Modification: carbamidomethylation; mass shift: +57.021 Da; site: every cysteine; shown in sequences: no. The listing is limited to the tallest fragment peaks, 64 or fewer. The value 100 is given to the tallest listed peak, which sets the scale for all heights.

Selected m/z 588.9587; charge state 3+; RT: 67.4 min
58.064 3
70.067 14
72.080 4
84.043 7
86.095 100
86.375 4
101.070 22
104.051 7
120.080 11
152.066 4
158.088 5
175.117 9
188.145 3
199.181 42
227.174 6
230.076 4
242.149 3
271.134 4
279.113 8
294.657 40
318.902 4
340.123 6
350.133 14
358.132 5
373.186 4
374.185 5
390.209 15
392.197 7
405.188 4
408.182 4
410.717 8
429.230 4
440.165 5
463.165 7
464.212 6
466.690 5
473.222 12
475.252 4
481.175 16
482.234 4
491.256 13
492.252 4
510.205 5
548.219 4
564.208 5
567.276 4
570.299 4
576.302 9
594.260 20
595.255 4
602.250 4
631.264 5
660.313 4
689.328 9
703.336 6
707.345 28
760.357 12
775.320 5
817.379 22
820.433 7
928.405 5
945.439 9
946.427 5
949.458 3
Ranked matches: {"IISDFMIQGGDPTGTGR": "99%"}
Modified residues: none; Monoisotopic mass: 1763.8512 Da; Matched intensity: 76%; Backbone bonds with an ion: 12 of 16; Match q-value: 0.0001; Taxon: Haloferax mediterranei
Fragment annotation: 70.067 Imm-P, 84.043 Imm-Q-NH3, 86.095 Imm-L/I, 101.070 Imm-Q, 104.051 Imm-M, 120.080 Imm-F, 175.117 y1, 199.181 a2, 227.174 b2, 230.076 int(GGD), 242.149 int(IQ), 279.113 int(FM), 294.657 y6 2+, 350.133 int(SDF), 373.186 y4-NH3, 390.209 y4, 392.197 int(FMI), 429.230 b4, 464.212 y10-H2O 2+, 473.222 y10 2+, 481.175 int(SDFM), 491.256 y5, 570.299 y6-H2O, 576.302 b5, 660.313 y13-NH3 2+, 689.328 b6-H2O, 703.336 y7, 707.345 b6, 760.357 y8, 817.379 y9, 820.433 b7, 928.405 y10-NH3, 945.439 y10

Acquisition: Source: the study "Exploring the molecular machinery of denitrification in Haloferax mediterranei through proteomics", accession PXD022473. The sample analysed here came from Haloferax mediterranei ATCC 33500. Sample details: strain: R-4 (ATCC 33500); material: membrane fraction (detergent micelles); genotype: wild type; treatment: anaerobic with 50 mM nitrate (denitrifying); time: 6 days anaerobic incubation; medium: 20% salt water with 0.5% yeast extract; extract: Triton X-100 solubilised membrane proteins; method: reversed-phase peptide LC, positive ESI QTOF, Auto MS/MS. Proteins were subjected to digestion with trypsin. Method used for fragmentation: CID.